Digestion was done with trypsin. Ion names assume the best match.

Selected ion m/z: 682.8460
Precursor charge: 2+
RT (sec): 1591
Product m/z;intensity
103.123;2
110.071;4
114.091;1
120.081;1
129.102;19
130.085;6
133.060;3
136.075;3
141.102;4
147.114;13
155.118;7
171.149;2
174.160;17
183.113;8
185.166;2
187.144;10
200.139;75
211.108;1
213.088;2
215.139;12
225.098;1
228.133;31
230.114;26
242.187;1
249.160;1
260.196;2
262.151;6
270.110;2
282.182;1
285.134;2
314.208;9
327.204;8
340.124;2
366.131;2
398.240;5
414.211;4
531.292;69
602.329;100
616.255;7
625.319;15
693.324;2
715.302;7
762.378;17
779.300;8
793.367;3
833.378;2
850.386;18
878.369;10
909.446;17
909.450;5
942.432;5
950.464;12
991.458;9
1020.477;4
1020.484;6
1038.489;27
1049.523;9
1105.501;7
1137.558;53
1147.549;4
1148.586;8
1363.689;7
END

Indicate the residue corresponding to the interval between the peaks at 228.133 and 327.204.
The spacing of 99.071 matches valine (V), whose residue mass is 99.068.

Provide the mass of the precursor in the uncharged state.
1363.677 Da, from (m/z − 1.00728) × 2.

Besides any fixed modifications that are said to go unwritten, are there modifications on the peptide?
No, none to report.

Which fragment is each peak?
110.07,immonium H
120.08,immonium F
129.10,y1-H2O
130.09,y1-NH3
136.08,immonium Y
147.11,y1
200.14,a2
211.11,b2-NH3
225.10,int. HS
228.13,b2
242.19,y2-H2O
260.20,y2
285.13,int. FH
327.20,b3
340.12,int. HSD
366.13,int. SDY
414.21,b7 2+
625.32,y5
762.38,y6
909.45,y7
942.43,b8
1020.48,y8-H2O
1038.49,y8
1105.50,b9
1137.56,y9

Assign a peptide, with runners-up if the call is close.
NIVEFHSDYIK
Conf.: almost certain, 99%

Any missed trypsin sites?
Count: 0.

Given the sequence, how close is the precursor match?
The calculated m/z is 682.8459, so the error is +0.2 ppm.

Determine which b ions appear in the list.
b2, b3, b7, b8 and b9.